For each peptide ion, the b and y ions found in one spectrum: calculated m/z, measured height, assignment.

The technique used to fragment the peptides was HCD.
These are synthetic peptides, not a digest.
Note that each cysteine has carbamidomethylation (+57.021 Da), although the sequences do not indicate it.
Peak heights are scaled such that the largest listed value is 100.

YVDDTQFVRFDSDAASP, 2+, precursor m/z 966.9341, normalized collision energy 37
116.071	100 "y1+"
203.103	75 "y2+"
263.139	22 "b2+"
378.166	11 "b3+"
493.193	8 "b4+"
594.241	6 "b5+"
722.299	4 "b6+"
869.368	4 "b7+"
965.432	9 "y9+"
1124.537	20 "b9+"
1386.632	13 "b11+"
1588.691	23 "b13+"
1670.729	3 "y15+"

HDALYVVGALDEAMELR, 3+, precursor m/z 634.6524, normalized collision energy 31
175.119	16 "y1+"
253.093	7 "b2+"
288.203	23 "y2+"
300.642	1 "b5++"
324.130	5 "b3+"
350.177	15 "b6++"
399.711	24 "b7++"
417.246	14 "y3+"
428.222	41 "b8++"
437.214	15 "b4+"
463.740	6 "b9++"
488.742	1 "y8++"
520.282	1 "b10++"
548.286	29 "y4+"
600.278	54 "b5+"
602.306	3 "y11++"
619.323	41 "y5+"
699.346	92 "b6+"
748.366	42 "y6+"
798.414	19 "b7+"
855.436	30 "b8+"
863.393	100 "y7+"
926.473	38 "b9+"
976.477	35 "y8+"
1047.514	9 "y9+"
1104.535	37 "y10+"
1154.584	1 "b11+"
1203.604	6 "y11+"
1354.664	1 "b13+"

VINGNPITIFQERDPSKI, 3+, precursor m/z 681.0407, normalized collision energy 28
132.102	6 "y1+"
213.160	59 "b2+"
260.197	11 "y2+"
327.203	7 "b3+"
384.224	3 "b4+"
444.282	21 "y4+"
498.267	6 "b5+"
616.835	5 "y10++"
667.359	7 "y11++"
715.410	3 "y6+"
723.901	5 "y12++"
772.428	67 "y13++"
829.449	9 "y14++"
844.452	3 "y7+"
857.960	21 "y15++"
914.981	100 "y16++"
971.523	10 "y17++"
972.511	5 "y8+"
1119.579	9 "y9+"
1232.663	5 "y10+"
1333.711	6 "y11+"
1543.848	2 "y13+"

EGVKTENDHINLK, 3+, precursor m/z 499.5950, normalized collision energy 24
147.113	59 "y1+"
187.071	29 "b2+"
258.145	5 "b5++"
260.197	12 "y2+"
286.140	9 "b3+"
312.695	92 "y5++"
370.208	17 "y6++"
374.240	28 "y3+"
414.235	2 "b4+"
427.230	36 "y7++"
437.201	2 "b8++"
487.324	67 "y4+"
505.731	44 "b9++"
515.282	2 "b5+"
542.275	99 "y9++"
562.273	13 "b10++"
606.323	100 "y10++"
619.294	66 "b11++"
624.383	21 "y5+"
644.325	12 "b6+"
655.857	23 "y11++"
675.836	73 "b12++"
684.367	24 "y12++"
739.410	6 "y6+"
758.368	4 "b7+"
853.453	4 "y7+"
873.395	17 "b8+"
982.495	1 "y8+"
1010.454	1 "b9+"
1083.543	3 "y9+"

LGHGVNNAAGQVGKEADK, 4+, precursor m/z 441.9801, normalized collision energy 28
147.113	17 "y1+"
171.113	6 "b2+"
262.140	7 "y2+"
289.656	2 "b6++"
308.172	4 "b3+"
324.172	10 "y6++"
333.177	9 "y3+"
346.677	12 "b7++"
365.193	2 "b4+"
373.706	6 "y7++"
382.196	6 "b8++"
437.735	8 "y8++"
462.219	7 "y4+"
464.262	12 "b5+"
466.246	70 "y9++"
501.764	100 "y10++"
537.283	21 "y11++"
540.269	4 "b17+++"
578.305	17 "b6+"
590.314	4 "y5+"
594.304	6 "y12++"
647.336	45 "y6+"
692.347	26 "b7+"
746.404	32 "y7+"
763.385	3 "b8+"
931.484	6 "y9+"